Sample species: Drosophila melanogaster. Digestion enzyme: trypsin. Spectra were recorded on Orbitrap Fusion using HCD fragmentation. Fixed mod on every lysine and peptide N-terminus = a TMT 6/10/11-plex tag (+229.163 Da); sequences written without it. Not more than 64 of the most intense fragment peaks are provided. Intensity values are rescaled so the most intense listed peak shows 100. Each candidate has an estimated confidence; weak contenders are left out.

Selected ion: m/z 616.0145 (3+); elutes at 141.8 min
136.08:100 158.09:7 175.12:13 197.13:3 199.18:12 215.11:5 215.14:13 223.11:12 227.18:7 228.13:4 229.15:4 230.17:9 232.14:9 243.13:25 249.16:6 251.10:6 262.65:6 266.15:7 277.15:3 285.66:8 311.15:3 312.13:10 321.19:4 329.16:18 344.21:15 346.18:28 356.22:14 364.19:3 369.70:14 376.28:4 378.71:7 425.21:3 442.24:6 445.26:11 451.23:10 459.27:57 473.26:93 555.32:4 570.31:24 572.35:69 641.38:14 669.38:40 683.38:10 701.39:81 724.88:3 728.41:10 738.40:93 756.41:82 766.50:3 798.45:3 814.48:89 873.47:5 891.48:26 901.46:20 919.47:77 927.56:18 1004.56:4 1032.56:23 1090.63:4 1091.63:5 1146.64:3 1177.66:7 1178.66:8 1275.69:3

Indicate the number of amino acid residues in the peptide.
Residues: 14.

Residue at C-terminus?
R (arginine).

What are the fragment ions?
175.12	y1
232.14	y2
346.18	y3
459.27	y4
572.35	y5
701.39	y6
814.48	y7
927.56	y8
1090.63	y9
1177.66	y10
344.21	b1
473.26	b2
570.31	b3
669.38	b4
756.41	b5
919.47	b6
1032.56	b7
158.09	y1-NH3
215.11	y2-NH3
329.16	y3-NH3
442.24	y4-NH3
555.32	y5-NH3
683.38	y6-H2O
738.40	b5-H2O
901.46	b6-H2O
445.26	a2
641.38	a4
728.41	a5
891.48	a6
1004.56	a7
197.13	internal PV
199.18	internal IL-CO
215.14	internal LE-CO
223.11	internal SY-CO
227.18	internal IL
228.13	internal IN
243.13	internal LE
249.16	internal YI-CO
251.10	internal SY
277.15	internal YI
356.22	internal ILE
364.19	internal SYI
136.08	immonium Y
230.17	intact tag
1091.63	y9 M+1
1178.66	y10 M+1

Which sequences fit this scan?
- NEPVSYILELINGR | 99%

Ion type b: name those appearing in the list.
b1, b2, b3, b4, b5, b6 and b7.

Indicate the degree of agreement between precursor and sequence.
The calculated m/z comes out at 616.0139, for an error of +1.0 ppm.

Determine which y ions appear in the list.
y1, y2, y3, y4, y5, y6, y7, y8, y9 and y10.